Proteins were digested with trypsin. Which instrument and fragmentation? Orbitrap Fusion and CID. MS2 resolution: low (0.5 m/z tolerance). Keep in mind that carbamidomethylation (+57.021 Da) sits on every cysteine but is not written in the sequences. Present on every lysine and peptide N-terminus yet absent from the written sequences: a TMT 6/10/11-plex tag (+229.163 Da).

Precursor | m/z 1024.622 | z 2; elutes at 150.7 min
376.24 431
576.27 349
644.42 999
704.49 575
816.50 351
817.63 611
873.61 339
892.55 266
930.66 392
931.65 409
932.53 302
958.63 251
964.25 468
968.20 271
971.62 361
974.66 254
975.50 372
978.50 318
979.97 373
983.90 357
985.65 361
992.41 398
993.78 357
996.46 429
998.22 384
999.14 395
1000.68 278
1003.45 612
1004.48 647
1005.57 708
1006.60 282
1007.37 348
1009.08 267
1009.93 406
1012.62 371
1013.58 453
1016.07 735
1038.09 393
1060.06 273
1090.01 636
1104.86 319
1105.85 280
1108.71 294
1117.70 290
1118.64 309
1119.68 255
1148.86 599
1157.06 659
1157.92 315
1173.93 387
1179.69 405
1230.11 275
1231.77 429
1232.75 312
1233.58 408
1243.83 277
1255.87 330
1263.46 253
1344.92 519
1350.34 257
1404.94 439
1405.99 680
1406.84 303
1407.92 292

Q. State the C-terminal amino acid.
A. Lysine, K.

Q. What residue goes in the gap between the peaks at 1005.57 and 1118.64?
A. With a residue mass of 113.08, leucine or isoleucine (L/I) matches the gap of 113.07.

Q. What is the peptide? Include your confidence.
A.
1) LEGDTFLLLIQSLK: 0.99

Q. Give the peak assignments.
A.
mz,ion
376.24,y1
644.42,b4
704.49,y4
817.63,y5
892.55,b6
930.66,y6
1005.57,b7
1006.60,b7 iso1
1118.64,b8
1119.68,b8 iso1
1231.77,b9
1232.75,b9 iso1
1344.92,b10
1404.94,y10

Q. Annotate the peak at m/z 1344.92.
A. The peak at m/z 1344.92 is the ion b10, which here means the first 10 residues (LEGDTFLLLI), charge 1+.

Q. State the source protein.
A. Sperm-associated antigen 1 (SPAG1, Q07617), residues 845 to 858.

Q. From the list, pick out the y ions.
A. y1, y4, y5, y6 and y10.

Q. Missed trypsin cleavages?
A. Count: 0.